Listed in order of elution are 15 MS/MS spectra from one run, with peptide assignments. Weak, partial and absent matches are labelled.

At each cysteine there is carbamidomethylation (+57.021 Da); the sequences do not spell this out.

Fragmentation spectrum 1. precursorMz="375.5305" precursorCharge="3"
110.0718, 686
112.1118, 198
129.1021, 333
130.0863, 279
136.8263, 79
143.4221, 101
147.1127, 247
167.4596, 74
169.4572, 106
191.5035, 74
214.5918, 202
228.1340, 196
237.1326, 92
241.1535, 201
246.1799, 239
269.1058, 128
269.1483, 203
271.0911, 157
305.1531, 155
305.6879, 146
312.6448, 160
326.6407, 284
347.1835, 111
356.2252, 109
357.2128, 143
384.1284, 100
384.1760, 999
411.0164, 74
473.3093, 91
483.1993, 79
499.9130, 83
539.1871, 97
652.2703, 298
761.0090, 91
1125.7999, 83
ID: (+26)-IEDMHVQVK
How sure: probable
Annotation:
110.0718, 686 <imm H>
112.1118, 198 <a1>
129.1021, 333 <y1-H2O>
130.0863, 279 <y1-NH3>
136.8263, 79 <unassigned>
143.4221, 101 <unassigned>
147.1127, 247 <y1>
167.4596, 74 <unassigned>
169.4572, 106 <unassigned>
191.5035, 74 <unassigned>
214.5918, 202 <unassigned>
228.1340, 196 <internal VQ>
237.1326, 92 <internal HV>
241.1535, 201 <a2>
246.1799, 239 <y2>
269.1058, 128 <internal MH>
269.1483, 203 <b2>
271.0911, 157 <unassigned>
305.1531, 155 <unassigned>
305.6879, 146 <y5++>
312.6448, 160 <unassigned>
326.6407, 284 <b5++>
347.1835, 111 <unassigned>
356.2252, 109 <unassigned>
357.2128, 143 <y3-NH3>
384.1284, 100 <unassigned>
384.1760, 999 <b3>
411.0164, 74 <unassigned>
473.3093, 91 <y4>
483.1993, 79 <internal DMHV>
499.9130, 83 <unassigned>
539.1871, 97 <unassigned>
652.2703, 298 <b5>
761.0090, 91 <unassigned>
1125.7999, 83 <unassigned>

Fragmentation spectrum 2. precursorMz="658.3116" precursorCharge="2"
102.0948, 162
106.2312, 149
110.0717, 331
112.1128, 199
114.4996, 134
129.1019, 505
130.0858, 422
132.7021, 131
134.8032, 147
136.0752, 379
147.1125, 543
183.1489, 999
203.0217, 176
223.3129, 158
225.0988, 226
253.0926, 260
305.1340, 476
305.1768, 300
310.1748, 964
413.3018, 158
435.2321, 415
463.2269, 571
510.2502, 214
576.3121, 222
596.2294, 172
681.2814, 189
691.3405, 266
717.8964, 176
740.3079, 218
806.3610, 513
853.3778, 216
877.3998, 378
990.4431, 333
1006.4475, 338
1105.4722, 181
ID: (+26)-ALDHLDDAEYK
How sure: probable
Annotation:
102.0948, 162 <unassigned>
106.2312, 149 <unassigned>
110.0717, 331 <imm H>
112.1128, 199 <unassigned>
114.4996, 134 <unassigned>
129.1019, 505 <y1-H2O>
130.0858, 422 <y1-NH3>
132.7021, 131 <unassigned>
134.8032, 147 <unassigned>
136.0752, 379 <imm Y>
147.1125, 543 <y1>
183.1489, 999 <a2>
203.0217, 176 <unassigned>
223.3129, 158 <unassigned>
225.0988, 226 <internal DH-CO>
253.0926, 260 <internal DH>
305.1340, 476 <unassigned>
305.1768, 300 <unassigned>
310.1748, 964 <y2>
413.3018, 158 <unassigned>
435.2321, 415 <a4>
463.2269, 571 <b4>
510.2502, 214 <y4>
576.3121, 222 <b5>
596.2294, 172 <unassigned>
681.2814, 189 <unassigned>
691.3405, 266 <b6>
717.8964, 176 <unassigned>
740.3079, 218 <y6>
806.3610, 513 <b7>
853.3778, 216 <y7>
877.3998, 378 <b8>
990.4431, 333 <y8>
1006.4475, 338 <b9>
1105.4722, 181 <y9>

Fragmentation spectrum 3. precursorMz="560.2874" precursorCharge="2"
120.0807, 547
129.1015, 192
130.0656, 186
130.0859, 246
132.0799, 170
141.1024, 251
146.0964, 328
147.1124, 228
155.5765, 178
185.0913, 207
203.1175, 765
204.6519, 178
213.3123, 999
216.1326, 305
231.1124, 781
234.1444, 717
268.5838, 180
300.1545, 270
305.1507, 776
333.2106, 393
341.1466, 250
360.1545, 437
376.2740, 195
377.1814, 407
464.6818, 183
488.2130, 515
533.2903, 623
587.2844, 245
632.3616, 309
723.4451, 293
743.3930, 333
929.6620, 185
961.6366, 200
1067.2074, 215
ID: (+26)-FGEQVAEVSK
How sure: probable
Annotation:
120.0807, 547 <imm F>
129.1015, 192 <y1-H2O>
130.0656, 186 <unassigned>
130.0859, 246 <y1-NH3>
132.0799, 170 <unassigned>
141.1024, 251 <unassigned>
146.0964, 328 <a1>
147.1124, 228 <y1>
155.5765, 178 <unassigned>
185.0913, 207 <unassigned>
203.1175, 765 <a2>
204.6519, 178 <unassigned>
213.3123, 999 <unassigned>
216.1326, 305 <y2-H2O>
231.1124, 781 <b2>
234.1444, 717 <y2>
268.5838, 180 <unassigned>
300.1545, 270 <internal VAE>
305.1507, 776 <unassigned>
333.2106, 393 <y3>
341.1466, 250 <unassigned>
360.1545, 437 <b3>
376.2740, 195 <unassigned>
377.1814, 407 <unassigned>
464.6818, 183 <unassigned>
488.2130, 515 <b4>
533.2903, 623 <y5>
587.2844, 245 <b5>
632.3616, 309 <y6>
723.4451, 293 <unassigned>
743.3930, 333 <y7-NH3>
929.6620, 185 <unassigned>
961.6366, 200 <unassigned>
1067.2074, 215 <unassigned>

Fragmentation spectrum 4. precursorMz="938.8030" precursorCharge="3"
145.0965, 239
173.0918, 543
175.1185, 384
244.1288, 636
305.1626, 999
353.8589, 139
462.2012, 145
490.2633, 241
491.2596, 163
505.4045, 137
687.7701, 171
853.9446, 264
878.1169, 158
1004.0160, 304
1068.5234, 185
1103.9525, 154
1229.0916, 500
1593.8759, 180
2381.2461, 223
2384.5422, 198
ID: TAALGTYEHYVRPHVGQQLSDSIDR selected as M+1
How sure: probable
Annotation:
145.0965, 239 <a2>
173.0918, 543 <b2>
175.1185, 384 <y1>
244.1288, 636 <b3>
305.1626, 999 <unassigned>
353.8589, 139 <unassigned>
462.2012, 145 <unassigned>
490.2633, 241 <y4>
491.2596, 163 <unassigned>
505.4045, 137 <unassigned>
687.7701, 171 <unassigned>
853.9446, 264 <y15++>
878.1169, 158 <unassigned>
1004.0160, 304 <y17++>
1068.5234, 185 <y18++>
1103.9525, 154 <unassigned>
1229.0916, 500 <y21++>
1593.8759, 180 <unassigned>
2381.2461, 223 <unassigned>
2384.5422, 198 <unassigned>

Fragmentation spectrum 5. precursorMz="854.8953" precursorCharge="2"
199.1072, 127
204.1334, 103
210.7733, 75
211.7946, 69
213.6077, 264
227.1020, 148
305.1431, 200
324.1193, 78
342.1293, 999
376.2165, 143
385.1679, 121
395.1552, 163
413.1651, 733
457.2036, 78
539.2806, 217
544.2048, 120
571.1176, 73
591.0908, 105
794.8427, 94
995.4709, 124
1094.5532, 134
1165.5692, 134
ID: (+26)-EADAMAVDGGQVYTAGK
How sure: probable
Annotation:
199.1072, 127 <a2>
204.1334, 103 <y2>
210.7733, 75 <unassigned>
211.7946, 69 <unassigned>
213.6077, 264 <unassigned>
227.1020, 148 <b2>
305.1431, 200 <unassigned>
324.1193, 78 <b3-H2O>
342.1293, 999 <b3>
376.2165, 143 <y4>
385.1679, 121 <a4>
395.1552, 163 <b4-H2O>
413.1651, 733 <b4>
457.2036, 78 <unassigned>
539.2806, 217 <y5>
544.2048, 120 <b5>
571.1176, 73 <unassigned>
591.0908, 105 <unassigned>
794.8427, 94 <unassigned>
995.4709, 124 <y10>
1094.5532, 134 <y11>
1165.5692, 134 <y12>

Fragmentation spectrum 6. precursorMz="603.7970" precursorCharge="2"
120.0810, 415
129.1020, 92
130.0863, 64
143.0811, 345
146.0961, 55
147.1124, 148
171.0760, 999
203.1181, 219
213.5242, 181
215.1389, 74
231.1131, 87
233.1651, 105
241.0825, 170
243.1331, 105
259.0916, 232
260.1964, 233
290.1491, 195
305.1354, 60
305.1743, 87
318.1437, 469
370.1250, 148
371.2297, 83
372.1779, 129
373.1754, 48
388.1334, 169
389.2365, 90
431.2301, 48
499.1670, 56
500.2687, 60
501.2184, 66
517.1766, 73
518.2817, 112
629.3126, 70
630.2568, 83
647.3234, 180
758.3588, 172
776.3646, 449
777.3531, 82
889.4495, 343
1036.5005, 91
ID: (+26)-SGFIEEEELK
How sure: probable
Annotation:
120.0810, 415 <imm F>
129.1020, 92 <y1-H2O>
130.0863, 64 <y1-NH3>
143.0811, 345 <a2>
146.0961, 55 <unassigned>
147.1124, 148 <y1>
171.0760, 999 <b2>
203.1181, 219 <unassigned>
213.5242, 181 <unassigned>
215.1389, 74 <internal IE-CO>
231.1131, 87 <unassigned>
233.1651, 105 <unassigned>
241.0825, 170 <internal EE-H2O>
243.1331, 105 <internal IE>
259.0916, 232 <internal EE>
260.1964, 233 <y2>
290.1491, 195 <a3>
305.1354, 60 <unassigned>
305.1743, 87 <unassigned>
318.1437, 469 <b3>
370.1250, 148 <internal EEE-H2O>
371.2297, 83 <y3-H2O>
372.1779, 129 <internal IEE>
373.1754, 48 <unassigned>
388.1334, 169 <internal EEE>
389.2365, 90 <y3>
431.2301, 48 <b4>
499.1670, 56 <unassigned>
500.2687, 60 <y4-H2O>
501.2184, 66 <internal IEEE>
517.1766, 73 <internal EEEE>
518.2817, 112 <y4>
629.3126, 70 <y5-H2O>
630.2568, 83 <unassigned>
647.3234, 180 <y5>
758.3588, 172 <y6-H2O>
776.3646, 449 <y6>
777.3531, 82 <unassigned>
889.4495, 343 <y7>
1036.5005, 91 <unassigned>

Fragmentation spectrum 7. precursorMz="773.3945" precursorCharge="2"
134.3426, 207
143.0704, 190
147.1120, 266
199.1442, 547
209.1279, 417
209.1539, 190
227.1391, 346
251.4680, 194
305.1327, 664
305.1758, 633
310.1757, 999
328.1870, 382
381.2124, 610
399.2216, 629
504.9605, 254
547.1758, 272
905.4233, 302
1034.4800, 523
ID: (+26)-ISTAIEGDCDVVLK
How sure: uncertain
Annotation:
134.3426, 207 <unassigned>
143.0704, 190 <unassigned>
147.1120, 266 <y1>
199.1442, 547 <a2>
209.1279, 417 <b2-H2O>
209.1539, 190 <unassigned>
227.1391, 346 <b2>
251.4680, 194 <unassigned>
305.1327, 664 <unassigned>
305.1758, 633 <unassigned>
310.1757, 999 <b3-H2O>
328.1870, 382 <b3>
381.2124, 610 <b4-H2O>
399.2216, 629 <b4>
504.9605, 254 <unassigned>
547.1758, 272 <unassigned>
905.4233, 302 <y8>
1034.4800, 523 <y9>

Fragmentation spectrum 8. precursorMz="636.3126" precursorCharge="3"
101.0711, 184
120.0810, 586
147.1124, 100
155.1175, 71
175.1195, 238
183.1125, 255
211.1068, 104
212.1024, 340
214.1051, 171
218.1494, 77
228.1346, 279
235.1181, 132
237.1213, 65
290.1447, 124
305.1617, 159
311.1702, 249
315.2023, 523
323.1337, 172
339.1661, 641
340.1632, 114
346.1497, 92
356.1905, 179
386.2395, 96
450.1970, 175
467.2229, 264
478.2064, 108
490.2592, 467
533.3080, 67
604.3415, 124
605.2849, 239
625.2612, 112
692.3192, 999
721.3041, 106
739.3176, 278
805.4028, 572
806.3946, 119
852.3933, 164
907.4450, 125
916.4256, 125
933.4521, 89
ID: HPENFNLFSSEAFAPAK selected as M+1
How sure: secure
Annotation:
101.0711, 184 <unassigned>
120.0810, 586 <imm F>
147.1124, 100 <y1>
155.1175, 71 <unassigned>
175.1195, 238 <unassigned>
183.1125, 255 <unassigned>
211.1068, 104 <unassigned>
212.1024, 340 <unassigned>
214.1051, 171 <unassigned>
218.1494, 77 <y2>
228.1346, 279 <unassigned>
235.1181, 132 <b2>
237.1213, 65 <unassigned>
290.1447, 124 <unassigned>
305.1617, 159 <unassigned>
311.1702, 249 <unassigned>
315.2023, 523 <y3>
323.1337, 172 <unassigned>
339.1661, 641 <unassigned>
340.1632, 114 <unassigned>
346.1497, 92 <b3-H2O>
356.1905, 179 <unassigned>
386.2395, 96 <y4>
450.1970, 175 <unassigned>
467.2229, 264 <unassigned>
478.2064, 108 <b4>
490.2592, 467 <unassigned>
533.3080, 67 <y5>
604.3415, 124 <y6>
605.2849, 239 <unassigned>
625.2612, 112 <b5>
692.3192, 999 <unassigned>
721.3041, 106 <b6-H2O>
739.3176, 278 <b6>
805.4028, 572 <unassigned>
806.3946, 119 <unassigned>
852.3933, 164 <b7>
907.4450, 125 <y9>
916.4256, 125 <unassigned>
933.4521, 89 <unassigned>

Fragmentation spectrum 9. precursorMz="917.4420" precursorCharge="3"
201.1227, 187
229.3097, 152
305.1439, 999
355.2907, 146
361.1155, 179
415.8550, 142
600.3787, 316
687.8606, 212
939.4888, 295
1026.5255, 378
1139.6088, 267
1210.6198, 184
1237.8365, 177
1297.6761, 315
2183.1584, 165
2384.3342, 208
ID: LSSDVTAAAECAEFSALSSHDGAALLR selected as M+1
How sure: uncertain
Annotation:
201.1227, 187 <b2>
229.3097, 152 <unassigned>
305.1439, 999 <unassigned>
355.2907, 146 <unassigned>
361.1155, 179 <internal AEC>
415.8550, 142 <unassigned>
600.3787, 316 <y6>
687.8606, 212 <unassigned>
939.4888, 295 <y9>
1026.5255, 378 <y10>
1139.6088, 267 <y11>
1210.6198, 184 <unassigned>
1237.8365, 177 <unassigned>
1297.6761, 315 <y13>
2183.1584, 165 <unassigned>
2384.3342, 208 <unassigned>

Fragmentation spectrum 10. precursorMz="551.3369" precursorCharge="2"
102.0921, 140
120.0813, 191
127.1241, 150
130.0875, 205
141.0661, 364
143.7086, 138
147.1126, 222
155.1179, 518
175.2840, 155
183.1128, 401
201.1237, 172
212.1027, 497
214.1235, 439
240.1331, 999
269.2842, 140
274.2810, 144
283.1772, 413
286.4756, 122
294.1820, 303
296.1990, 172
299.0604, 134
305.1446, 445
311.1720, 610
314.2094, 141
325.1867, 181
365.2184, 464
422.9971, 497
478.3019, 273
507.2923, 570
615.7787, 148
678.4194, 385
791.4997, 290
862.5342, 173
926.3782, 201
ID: (+26)-VGGALTVLAFK
How sure: probable
Annotation:
102.0921, 140 <unassigned>
120.0813, 191 <imm F>
127.1241, 150 <unassigned>
130.0875, 205 <y1-NH3>
141.0661, 364 <unassigned>
143.7086, 138 <unassigned>
147.1126, 222 <y1>
155.1179, 518 <a2>
175.2840, 155 <unassigned>
183.1128, 401 <b2>
201.1237, 172 <internal TV>
212.1027, 497 <unassigned>
214.1235, 439 <unassigned>
240.1331, 999 <b3>
269.2842, 140 <unassigned>
274.2810, 144 <unassigned>
283.1772, 413 <a4>
286.4756, 122 <unassigned>
294.1820, 303 <y2>
296.1990, 172 <internal LTV-H2O>
299.0604, 134 <unassigned>
305.1446, 445 <unassigned>
311.1720, 610 <b4>
314.2094, 141 <internal LTV>
325.1867, 181 <unassigned>
365.2184, 464 <y3>
422.9971, 497 <unassigned>
478.3019, 273 <y4>
507.2923, 570 <b6-H2O>
615.7787, 148 <unassigned>
678.4194, 385 <y6>
791.4997, 290 <y7>
862.5342, 173 <y8>
926.3782, 201 <unassigned>

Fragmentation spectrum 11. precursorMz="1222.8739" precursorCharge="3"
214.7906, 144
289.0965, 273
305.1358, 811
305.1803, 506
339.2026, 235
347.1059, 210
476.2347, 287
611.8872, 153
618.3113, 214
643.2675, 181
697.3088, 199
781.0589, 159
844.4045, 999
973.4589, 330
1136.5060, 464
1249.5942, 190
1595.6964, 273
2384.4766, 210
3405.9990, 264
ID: GFCQASIYYPLQGDGEANVGCEIYEPEAAEAEK selected as M+1
How sure: uncertain
Annotation:
214.7906, 144 <unassigned>
289.0965, 273 <internal CQ>
305.1358, 811 <unassigned>
305.1803, 506 <unassigned>
339.2026, 235 <internal PLQ>
347.1059, 210 <unassigned>
476.2347, 287 <y4>
611.8872, 153 <unassigned>
618.3113, 214 <y6>
643.2675, 181 <unassigned>
697.3088, 199 <unassigned>
781.0589, 159 <unassigned>
844.4045, 999 <y8>
973.4589, 330 <y9>
1136.5060, 464 <y10>
1249.5942, 190 <y11>
1595.6964, 273 <y14>
2384.4766, 210 <unassigned>
3405.9990, 264 <unassigned>

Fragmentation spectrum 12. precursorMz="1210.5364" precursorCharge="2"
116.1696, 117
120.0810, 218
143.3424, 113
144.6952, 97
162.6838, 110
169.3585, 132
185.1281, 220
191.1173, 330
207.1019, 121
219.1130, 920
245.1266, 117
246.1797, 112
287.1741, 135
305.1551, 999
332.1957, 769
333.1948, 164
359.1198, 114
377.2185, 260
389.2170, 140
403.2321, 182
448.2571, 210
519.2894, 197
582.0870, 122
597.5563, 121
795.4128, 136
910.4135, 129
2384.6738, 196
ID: AFLAAGDADGDGM(ox)IGMDEFAAMVK selected as M+1
How sure: uncertain
Runners-up: AFLAAGDADGDGMIGM(ox)DEFAAMVK selected as M+1 (outside chance)
Localization is not certain.
Annotation, taking the likeliest candidate:
116.1696, 117 <unassigned>
120.0810, 218 <imm F>
143.3424, 113 <unassigned>
144.6952, 97 <unassigned>
162.6838, 110 <unassigned>
169.3585, 132 <unassigned>
185.1281, 220 <internal LA>
191.1173, 330 <a2>
207.1019, 121 <unassigned>
219.1130, 920 <b2>
245.1266, 117 <unassigned>
246.1797, 112 <y2>
287.1741, 135 <unassigned>
305.1551, 999 <unassigned>
332.1957, 769 <b3>
333.1948, 164 <unassigned>
359.1198, 114 <internal GDAD>
377.2185, 260 <y3>
389.2170, 140 <unassigned>
403.2321, 182 <b4>
448.2571, 210 <y4>
519.2894, 197 <y5>
582.0870, 122 <unassigned>
597.5563, 121 <unassigned>
795.4128, 136 <y7>
910.4135, 129 <unassigned>
2384.6738, 196 <unassigned>

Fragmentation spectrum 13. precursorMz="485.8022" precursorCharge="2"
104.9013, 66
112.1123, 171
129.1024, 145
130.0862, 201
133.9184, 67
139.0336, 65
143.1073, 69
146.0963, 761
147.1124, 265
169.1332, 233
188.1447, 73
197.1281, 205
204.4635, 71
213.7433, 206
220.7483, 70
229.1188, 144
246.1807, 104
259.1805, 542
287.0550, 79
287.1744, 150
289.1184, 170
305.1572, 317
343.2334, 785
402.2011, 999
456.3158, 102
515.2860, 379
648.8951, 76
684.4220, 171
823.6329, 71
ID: (+26)-IFDLLPVK
How sure: probable
Annotation:
104.9013, 66 <unassigned>
112.1123, 171 <a1>
129.1024, 145 <y1-H2O>
130.0862, 201 <y1-NH3>
133.9184, 67 <unassigned>
139.0336, 65 <unassigned>
143.1073, 69 <unassigned>
146.0963, 761 <unassigned>
147.1124, 265 <y1>
169.1332, 233 <internal PV-CO>
188.1447, 73 <unassigned>
197.1281, 205 <internal PV>
204.4635, 71 <unassigned>
213.7433, 206 <unassigned>
220.7483, 70 <unassigned>
229.1188, 144 <internal DL>
246.1807, 104 <y2>
259.1805, 542 <a2>
287.0550, 79 <unassigned>
287.1744, 150 <b2>
289.1184, 170 <unassigned>
305.1572, 317 <unassigned>
343.2334, 785 <y3>
402.2011, 999 <b3>
456.3158, 102 <y4>
515.2860, 379 <b4>
648.8951, 76 <unassigned>
684.4220, 171 <y6>
823.6329, 71 <unassigned>

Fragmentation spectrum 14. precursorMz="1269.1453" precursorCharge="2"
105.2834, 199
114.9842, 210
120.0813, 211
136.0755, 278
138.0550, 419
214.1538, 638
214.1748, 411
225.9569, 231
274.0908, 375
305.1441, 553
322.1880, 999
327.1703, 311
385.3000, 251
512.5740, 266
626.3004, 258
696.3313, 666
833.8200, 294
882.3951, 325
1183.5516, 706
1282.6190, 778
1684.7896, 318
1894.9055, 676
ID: ALQGSVSPITDSVVSTIADATSDFR
How sure: probable
Annotation:
105.2834, 199 <unassigned>
114.9842, 210 <unassigned>
120.0813, 211 <imm F>
136.0755, 278 <unassigned>
138.0550, 419 <unassigned>
214.1538, 638 <unassigned>
214.1748, 411 <unassigned>
225.9569, 231 <unassigned>
274.0908, 375 <unassigned>
305.1441, 553 <unassigned>
322.1880, 999 <y2>
327.1703, 311 <unassigned>
385.3000, 251 <unassigned>
512.5740, 266 <unassigned>
626.3004, 258 <b7-NH3>
696.3313, 666 <y6>
833.8200, 294 <unassigned>
882.3951, 325 <y8>
1183.5516, 706 <y11>
1282.6190, 778 <y12>
1684.7896, 318 <y16>
1894.9055, 676 <y18>

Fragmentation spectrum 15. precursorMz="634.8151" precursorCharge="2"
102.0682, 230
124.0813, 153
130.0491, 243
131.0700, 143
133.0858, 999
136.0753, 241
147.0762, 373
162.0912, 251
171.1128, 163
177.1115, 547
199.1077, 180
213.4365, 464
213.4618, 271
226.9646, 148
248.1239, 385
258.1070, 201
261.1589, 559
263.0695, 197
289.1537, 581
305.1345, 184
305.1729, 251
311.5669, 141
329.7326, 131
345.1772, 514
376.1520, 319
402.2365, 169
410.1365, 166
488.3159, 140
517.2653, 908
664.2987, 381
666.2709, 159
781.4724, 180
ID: (+26)-VYLDM(ox)FLPTQ
How sure: probable
Annotation:
102.0682, 230 <unassigned>
124.0813, 153 <unassigned>
130.0491, 243 <y1-NH3>
131.0700, 143 <unassigned>
133.0858, 999 <unassigned>
136.0753, 241 <imm Y>
147.0762, 373 <y1>
162.0912, 251 <unassigned>
171.1128, 163 <internal PT-CO>
177.1115, 547 <unassigned>
199.1077, 180 <internal PT>
213.4365, 464 <unassigned>
213.4618, 271 <unassigned>
226.9646, 148 <unassigned>
248.1239, 385 <y2>
258.1070, 201 <unassigned>
261.1589, 559 <a2>
263.0695, 197 <internal DM(ox)>
289.1537, 581 <b2>
305.1345, 184 <unassigned>
305.1729, 251 <unassigned>
311.5669, 141 <unassigned>
329.7326, 131 <unassigned>
345.1772, 514 <y3>
376.1520, 319 <internal LDM(ox)>
402.2365, 169 <b3>
410.1365, 166 <internal DM(ox)F>
488.3159, 140 <unassigned>
517.2653, 908 <b4>
664.2987, 381 <b5>
666.2709, 159 <unassigned>
781.4724, 180 <unassigned>

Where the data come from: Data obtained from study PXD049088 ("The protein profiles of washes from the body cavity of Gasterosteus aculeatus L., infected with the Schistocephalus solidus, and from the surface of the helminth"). Species in the dataset: Gasterosteus aculeatus and Schistocephalus solidus. Sample details: setting: wild-caught, freshwater lake. The enzyme used for digestion was trypsin. These spectra were measured on Q Exactive HF-X.